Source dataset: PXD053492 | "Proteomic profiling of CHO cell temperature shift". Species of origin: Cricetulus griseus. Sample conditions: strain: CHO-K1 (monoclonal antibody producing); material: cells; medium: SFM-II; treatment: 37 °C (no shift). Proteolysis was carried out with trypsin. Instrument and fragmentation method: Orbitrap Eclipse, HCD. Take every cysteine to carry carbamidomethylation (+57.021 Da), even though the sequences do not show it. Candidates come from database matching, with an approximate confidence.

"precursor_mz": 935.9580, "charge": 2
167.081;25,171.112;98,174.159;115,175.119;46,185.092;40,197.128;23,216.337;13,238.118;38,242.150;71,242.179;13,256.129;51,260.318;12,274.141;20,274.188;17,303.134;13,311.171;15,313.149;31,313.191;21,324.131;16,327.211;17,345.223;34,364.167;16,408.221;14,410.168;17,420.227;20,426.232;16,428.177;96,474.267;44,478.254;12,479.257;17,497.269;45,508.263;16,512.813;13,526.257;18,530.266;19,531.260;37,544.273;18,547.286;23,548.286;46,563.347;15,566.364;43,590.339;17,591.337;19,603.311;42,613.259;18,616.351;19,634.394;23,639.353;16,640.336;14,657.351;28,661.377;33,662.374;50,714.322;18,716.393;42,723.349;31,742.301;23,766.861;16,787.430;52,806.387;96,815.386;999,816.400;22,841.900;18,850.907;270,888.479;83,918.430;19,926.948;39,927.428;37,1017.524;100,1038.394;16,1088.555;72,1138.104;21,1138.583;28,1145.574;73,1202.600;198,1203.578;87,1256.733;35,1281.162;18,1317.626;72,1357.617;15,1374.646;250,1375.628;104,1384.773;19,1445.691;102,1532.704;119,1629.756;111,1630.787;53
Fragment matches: 175.119 y1 +R; 274.188 y2 +V; 345.223 y3 +A; 474.267 y4 +E; 603.311 y5 +E; 716.393 y6 +L; 787.430 y7 +A; 888.479 y8 +T; 1017.524 y9 +E; 1088.555 y10 +A; 1145.574 y11 +G; 1202.600 y12 +G; 1317.626 y13 +D; 1374.646 y14 +G; 1445.691 y15 +A; 723.349 y15++; 1532.704 y16 +S; 766.861 y16++; 1629.756 y17 +P; 815.386 y17++; 850.907 y18++ +A; 171.112 b2 +VA; 242.150 b3 +A; 426.232 b5 +PS; 497.269 b6 +A; 327.211 y3-H2O; 1357.617 y14-NH3; 806.387 y17-H2O++; 841.900 y18-H2O++; 408.221 b5-H2O; 479.257 b6-H2O; 926.948 prec-H2O++; 167.081 PS-H2O internal; 185.092 PS internal; 238.118 APS-H2O internal; 256.129 APS internal; 313.149 PSAG internal; 428.177 PSAGD internal
Call: VAAPSAGDGGAETALEEAVR
Match confidence: firm, 99%
Precursor mass error: -2.9 ppm | Explained intensity: 73% | Bond coverage: 18 of 19 | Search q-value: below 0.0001 | Species: Cricetulus griseus | Order not fixed by the main ion series: V1-A2